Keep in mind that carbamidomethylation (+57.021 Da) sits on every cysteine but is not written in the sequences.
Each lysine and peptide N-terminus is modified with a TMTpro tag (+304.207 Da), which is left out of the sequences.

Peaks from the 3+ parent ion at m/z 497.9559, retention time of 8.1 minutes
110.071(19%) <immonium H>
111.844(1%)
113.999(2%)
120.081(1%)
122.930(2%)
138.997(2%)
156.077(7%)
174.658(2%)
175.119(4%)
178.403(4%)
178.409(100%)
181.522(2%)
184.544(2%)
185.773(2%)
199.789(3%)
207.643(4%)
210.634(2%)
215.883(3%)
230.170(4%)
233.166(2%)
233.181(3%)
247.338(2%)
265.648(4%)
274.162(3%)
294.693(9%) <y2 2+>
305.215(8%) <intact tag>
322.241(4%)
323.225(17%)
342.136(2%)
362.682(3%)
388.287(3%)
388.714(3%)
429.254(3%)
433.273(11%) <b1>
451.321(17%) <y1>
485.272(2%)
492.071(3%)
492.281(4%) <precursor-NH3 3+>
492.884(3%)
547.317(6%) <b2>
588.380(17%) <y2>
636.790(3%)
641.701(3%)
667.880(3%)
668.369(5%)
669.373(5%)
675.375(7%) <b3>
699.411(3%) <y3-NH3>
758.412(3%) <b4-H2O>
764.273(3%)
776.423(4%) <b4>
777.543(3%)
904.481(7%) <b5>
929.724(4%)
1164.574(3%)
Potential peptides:
#1 QNQTQHK 0.99
Chemical formula: C51[13C]14H108N16[15N]4O19; Calculated monoisotopic mass: 1490.8451 Da; Share of listed intensity explained: 33%; Backbone bonds with an ion: 6 of 6; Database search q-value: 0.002; Protein match: Ubiquitin-associated protein 2-like (UBAP2L, Q14157); Protein positions: 20-26; Species: Homo sapiens; Observed mass: 1490.846 Da; Termini: one end was not made by the enzyme; Order not fixed by the main ion series: none

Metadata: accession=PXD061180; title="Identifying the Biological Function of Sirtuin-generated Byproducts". The sample was prepared from Homo sapiens. Recorded for this sample: strain: HCT116; material: cell lysate; extract: soluble fraction after 48-58 °C heat gradient; multiplexed treatments: water control, O-acetyl-ADP-ribose, ADP-ribose, nicotinamide, NAD, AMP (1 mM each). For digestion, trypsin was used. Fragmentation was carried out by HCD, with Orbitrap Fusion Lumos as the instrument.